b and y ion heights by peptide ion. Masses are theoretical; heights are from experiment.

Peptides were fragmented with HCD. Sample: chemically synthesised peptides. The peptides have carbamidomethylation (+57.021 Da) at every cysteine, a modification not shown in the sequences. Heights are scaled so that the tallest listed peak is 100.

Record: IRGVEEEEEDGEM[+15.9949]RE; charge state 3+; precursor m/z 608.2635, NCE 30
-----
148.060 : 13 <y1>
270.192 : 9 <b2>
278.166 : 3 <b5²⁺>
304.162 : 16 <y2>
319.134 : 10 <y5²⁺>
327.214 : 3 <b3>
342.687 : 8 <b6²⁺>
376.648 : 12 <y6²⁺>
407.209 : 14 <b7²⁺>
426.282 : 31 <b4>
441.169 : 3 <y7²⁺>
451.197 : 41 <y3>
471.730 : 14 <b8²⁺>
536.251 : 4 <b9²⁺>
555.325 : 65 <b5>
580.240 : 18 <y4>
593.765 : 3 <b10²⁺>
637.261 : 76 <y5>
684.367 : 87 <b6>
752.288 : 87 <y6>
813.410 : 100 <b7>
838.365 : 1 <b14²⁺>
881.331 : 46 <y7>
942.453 : 60 <b8>
1010.373 : 16 <y8>
1071.495 : 12 <b9>
1139.416 : 2 <y9>
1186.522 : 6 <b10>
1243.544 : 1 <b11>
-----

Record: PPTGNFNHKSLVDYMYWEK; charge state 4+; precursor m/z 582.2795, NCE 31
-----
147.113 : 13 <y1>
195.113 : 1 <b2>
276.155 : 22 <y2>
313.153 : 7 <y4²⁺>
378.673 : 5 <y5²⁺>
433.201 : 3 <b8²⁺>
460.205 : 1 <y6²⁺>
462.235 : 46 <y3>
467.225 : 7 <b5>
469.905 : 16 <b13³⁺>
497.249 : 14 <b9²⁺>
524.260 : 9 <b14³⁺>
540.765 : 17 <b10²⁺>
597.307 : 19 <b11²⁺>
614.293 : 6 <b6>
625.298 : 100 <y4>
646.841 : 22 <b12²⁺>
704.354 : 48 <b13²⁺>
727.335 : 3 <b18³⁺>
728.336 : 8 <b7>
731.358 : 10 <y11²⁺>
743.686 : 3 <y18³⁺>
756.339 : 48 <y5>
785.886 : 35 <b14²⁺>
851.406 : 11 <b15²⁺>
865.395 : 12 <b8>
919.402 : 18 <y6>
932.938 : 1 <b16²⁺>
993.490 : 1 <b9>
1034.429 : 20 <y7>
1066.499 : 1 <y17²⁺>
-----

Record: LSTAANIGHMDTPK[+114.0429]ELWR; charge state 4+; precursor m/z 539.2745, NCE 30
-----
175.119 : 28 <y1>
201.123 : 47 <b2>
361.198 : 36 <y2>
471.761 : 94 <y6²⁺>
474.282 : 36 <y3>
522.285 : 24 <y7²⁺>
558.288 : 4 <b6>
570.951 : 3 <y13³⁺>
594.630 : 10 <y14³⁺>
603.325 : 66 <y4>
618.309 : 15 <y15³⁺>
651.992 : 9 <y16³⁺>
655.314 : 3 <b13²⁺>
671.372 : 11 <b7>
681.002 : 5 <y17³⁺>
713.848 : 27 <y10²⁺>
742.359 : 59 <y11²⁺>
798.901 : 27 <y12²⁺>
845.463 : 16 <y5>
855.923 : 54 <y13²⁺>
891.441 : 100 <y14²⁺>
926.960 : 57 <y15²⁺>
942.516 : 37 <y6>
1043.563 : 13 <y7>
1158.590 : 12 <y8>
1289.631 : 15 <y9>
1483.711 : 3 <y11>
-----

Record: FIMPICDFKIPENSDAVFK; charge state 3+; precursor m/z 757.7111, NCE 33
-----
147.113 : 8 <y1>
261.160 : 67 <b2>
294.181 : 23 <y2>
392.200 : 3 <b3>
393.250 : 4 <y3>
464.287 : 10 <y4>
489.253 : 2 <b4>
503.746 : 20 <y9²⁺>
579.314 : 2 <y5>
666.346 : 4 <y6>
697.869 : 3 <y12²⁺>
762.368 : 8 <b6>
780.389 : 10 <y7>
835.398 : 11 <y14²⁺>
891.940 : 5 <y15²⁺>
909.431 : 5 <y8>
940.467 : 29 <y16²⁺>
989.476 : 3 <b17²⁺>
1005.987 : 16 <y17²⁺>
1006.484 : 100 <y9>
1119.568 : 12 <y10>
1247.663 : 5 <y11>
1394.731 : 3 <y12>
-----

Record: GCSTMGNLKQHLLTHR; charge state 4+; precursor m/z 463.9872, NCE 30
-----
175.119 : 19 <y1>
207.116 : 1 <y3²⁺>
218.059 : 27 <b2>
312.178 : 6 <y2>
320.200 : 6 <y5²⁺>
388.730 : 8 <y6²⁺>
413.226 : 39 <y3>
439.590 : 14 <y11³⁺>
452.759 : 2 <y7²⁺>
483.270 : 37 <y12³⁺>
516.807 : 16 <y8²⁺>
516.952 : 21 <y13³⁺>
526.310 : 58 <y4>
545.963 : 25 <y14³⁺>
573.349 : 12 <y9²⁺>
630.370 : 14 <y10²⁺>
639.394 : 24 <y5>
658.881 : 100 <y11²⁺>
724.401 : 80 <y12²⁺>
774.925 : 6 <y13²⁺>
776.453 : 18 <y6>
904.511 : 17 <y7>
1032.606 : 5 <y8>
-----

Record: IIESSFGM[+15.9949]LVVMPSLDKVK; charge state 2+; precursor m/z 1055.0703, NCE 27
-----
227.175 : 18 <b2>
246.181 : 5 <y2>
356.218 : 8 <b3>
374.276 : 6 <y3>
443.250 : 6 <b4>
489.303 : 7 <y4>
716.899 : 7 <y13²⁺>
734.372 : 5 <b7>
786.472 : 100 <y7>
790.433 : 6 <y14²⁺>
833.949 : 9 <y15²⁺>
877.465 : 16 <y16²⁺>
881.407 : 10 <b8>
917.512 : 72 <y8>
941.986 : 20 <y17²⁺>
994.491 : 14 <b9>
1016.581 : 67 <y9>
1093.560 : 11 <b10>
1115.649 : 38 <y10>
1192.628 : 16 <b11>
1228.733 : 27 <y11>
1375.769 : 8 <y12>
1432.790 : 35 <y13>
1579.859 : 14 <y14>
-----

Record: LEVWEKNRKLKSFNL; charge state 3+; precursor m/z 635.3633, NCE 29
-----
132.102 : 10 <y1>
243.134 : 100 <b2>
246.145 : 9 <y2>
342.202 : 11 <b3>
528.282 : 5 <b4>
560.335 : 3 <y9²⁺>
592.333 : 13 <b9²⁺>
608.340 : 7 <y5>
624.383 : 19 <y10²⁺>
648.875 : 2 <b10²⁺>
688.904 : 25 <y11²⁺>
712.922 : 7 <b11²⁺>
721.424 : 2 <y6>
756.438 : 3 <b12²⁺>
781.944 : 85 <y12²⁺>
829.972 : 9 <b13²⁺>
831.478 : 94 <y13²⁺>
849.519 : 2 <y7>
886.994 : 20 <b14²⁺>
895.999 : 42 <y14²⁺>
1247.758 : 2 <y10>
-----

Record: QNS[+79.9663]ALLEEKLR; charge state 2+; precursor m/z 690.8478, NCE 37
-----
175.119 : 36 <y1>
243.109 : 4 <b2>
288.203 : 12 <y2>
394.237 : 6 <y6²⁺>
416.298 : 20 <y3>
545.341 : 33 <y4>
674.383 : 57 <y5>
787.467 : 100 <y6>
900.551 : 48 <y7>
971.588 : 26 <y8>
1138.587 : 3 <y9>
-----

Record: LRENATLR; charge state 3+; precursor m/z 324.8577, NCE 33
-----
175.119 : 100 <y1>
200.121 : 1 <b3²⁺>
270.192 : 19 <b2>
288.203 : 95 <y2>
389.251 : 68 <y3>
399.235 : 24 <b3>
430.241 : 9 <y7²⁺>
460.288 : 13 <y4>
513.278 : 58 <b4>
574.331 : 2 <y5>
584.315 : 6 <b5>
685.363 : 2 <b6>
703.373 : 1 <y6>
-----